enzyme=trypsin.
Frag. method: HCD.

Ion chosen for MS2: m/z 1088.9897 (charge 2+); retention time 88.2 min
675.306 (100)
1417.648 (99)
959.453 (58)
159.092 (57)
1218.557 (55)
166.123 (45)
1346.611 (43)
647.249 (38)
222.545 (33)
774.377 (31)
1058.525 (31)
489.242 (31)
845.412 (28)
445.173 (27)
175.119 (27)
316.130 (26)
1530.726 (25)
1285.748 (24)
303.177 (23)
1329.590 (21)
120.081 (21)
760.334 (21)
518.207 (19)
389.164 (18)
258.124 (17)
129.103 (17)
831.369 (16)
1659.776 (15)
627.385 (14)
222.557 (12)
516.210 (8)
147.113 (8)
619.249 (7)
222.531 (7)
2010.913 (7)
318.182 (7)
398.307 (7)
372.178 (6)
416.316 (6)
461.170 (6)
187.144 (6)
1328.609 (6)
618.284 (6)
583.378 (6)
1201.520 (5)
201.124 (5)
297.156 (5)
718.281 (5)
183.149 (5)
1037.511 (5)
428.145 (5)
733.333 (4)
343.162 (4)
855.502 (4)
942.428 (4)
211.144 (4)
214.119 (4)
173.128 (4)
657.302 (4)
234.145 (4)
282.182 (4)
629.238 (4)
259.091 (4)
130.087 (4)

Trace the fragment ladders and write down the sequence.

The uncharged mass of the precursor at m/z 1088.9897 (2+) is 2175.965 Da.

y series, read from the C-terminus, beginning at water plus a proton (19.018):
y1 175.119: +156.101 = R
y2 303.177: +128.058 = Q
y(n) 489.242: +186.065 = a mass that would fit W, or A + D, or E + G
y(n) 618.284: +129.042 = E
y(n) 675.306: +57.022 = G
y(n) 774.377: +99.071 = V
y(n) 845.412: +71.035 = A
y(n) 959.453: +114.041 = N
y(n) 1058.525: +99.072 = V
y(n) 1218.557: +160.032 = C(+57.02)
y(n) 1346.611: +128.054 = Q
y(n) 1417.648: +71.037 = A
y(n) 1530.726: +113.078 = L/I
y(n) 1659.776: +129.050 = E
MH+ exceeds the last y ion by 517.20, corresponding to a stretch that the mass alone does not identify

The b-ion series, read from the N-terminus, with a start of 1.007 (one proton):
b(n) 389.164: +388.157 = a stretch that the mass alone does not identify
b(n) 518.207: +129.043 = E
b(n) 647.249: +129.042 = E
b(n) 760.334: +113.085 = L/I
b(n) 831.369: +71.035 = A

What the steps support is [388.157 Da]EELAQC(cam)VNAVGE[186.065 Da]QR; they leave the rest open. Mass does not tell L from I, so L stands for either.

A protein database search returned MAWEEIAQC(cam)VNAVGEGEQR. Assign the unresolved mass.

388.157 Da is MAW, whose residues add up to 388.157.
186.065 Da is GE, whose residues add up to 186.064.
The whole peptide comes to 2175.968 Da, against 2175.965 measured.

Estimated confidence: firm, 99%
Assigned peaks:
* 175.119 = y1
* 303.177 = y2
* 489.242 = y4
* 618.284 = y5
* 675.306 = y6
* 774.377 = y7
* 845.412 = y8
* 959.453 = y9
* 1058.525 = y10
* 1218.557 = y11
* 1346.611 = y12
* 1417.648 = y13
* 1530.726 = y14
* 1659.776 = y15
* 389.164 = b3
* 518.207 = b4
* 647.249 = b5
* 760.334 = b6
* 831.369 = b7
* 657.302 = y6-H2O
* 942.428 = y9-NH3
* 1328.609 = y12-H2O
* 1329.590 = y12-NH3
* 629.238 = b5-H2O
* 214.119 = int(VN)
* 258.124 = int(AW)
* 259.091 = int(EE)
* 316.130 = int(WE)
* 343.162 = int(VGEG)
* 372.178 = int(EEI)
* 445.173 = int(WEE)
* 516.210 = int(AWEE)
* 159.092 = immonium W